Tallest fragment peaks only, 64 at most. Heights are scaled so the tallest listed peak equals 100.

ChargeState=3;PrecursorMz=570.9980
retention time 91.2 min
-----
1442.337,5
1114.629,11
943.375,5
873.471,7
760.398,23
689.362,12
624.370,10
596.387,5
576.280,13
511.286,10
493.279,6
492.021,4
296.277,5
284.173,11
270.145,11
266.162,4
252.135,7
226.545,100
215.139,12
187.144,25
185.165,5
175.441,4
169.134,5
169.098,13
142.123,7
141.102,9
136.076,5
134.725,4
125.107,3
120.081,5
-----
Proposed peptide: LTPATLGALIALYEHK
Confidence: high, 90%
Molecular formula: C80H131N19O22
Calculated mass: 1709.9716 Da
Explained intensity: 42%
Bonds covered: 6 of 15
Measured neutral mass: 1709.972 Da
Order not fixed by the main ion series: L1-T2, P3-L6, G7-I10, Y13-E14, H15-K16
Peak annotations: 284.17: y2, 576.28: y4, 689.36: y5, 760.40: y6, 1114.63: y10, 215.14: b2, 266.16: y2-H2O, 187.14: a2, 252.14: internal-TPA-H2O, 270.15: internal-TPA, 511.29: internal-PATLGA, 136.08: imm Y

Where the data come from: The sample originates from Fomitopsis pinicola. Peptides were produced with trypsin as the protease. Acquisition instrument: Orbitrap Exploris 480.